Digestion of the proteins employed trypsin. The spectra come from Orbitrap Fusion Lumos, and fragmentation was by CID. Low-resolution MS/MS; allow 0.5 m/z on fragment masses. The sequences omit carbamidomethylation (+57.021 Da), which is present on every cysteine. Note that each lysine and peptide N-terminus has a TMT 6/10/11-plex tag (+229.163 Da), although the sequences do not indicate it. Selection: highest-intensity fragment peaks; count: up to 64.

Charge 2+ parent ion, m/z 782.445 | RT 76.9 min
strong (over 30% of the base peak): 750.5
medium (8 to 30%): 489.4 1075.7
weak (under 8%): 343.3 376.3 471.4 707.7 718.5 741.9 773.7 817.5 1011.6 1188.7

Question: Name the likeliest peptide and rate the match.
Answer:
1) LQM(ox)EVNDIK	confident, 99%

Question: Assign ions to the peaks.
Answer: 343.3 (b1); 376.3 (y1); 489.4 (y2); 773.7 (parent-H2O++); 817.5 (y5); 1075.7 (b7 or y7-H2O); 1188.7 (b8)

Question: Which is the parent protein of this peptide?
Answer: SH3 domain-containing kinase-binding protein 1 (SH3KBP1, Q96B97), residues 651 to 659.

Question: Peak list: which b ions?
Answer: b1 and b8.

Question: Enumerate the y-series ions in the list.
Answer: y1, y2 and y5.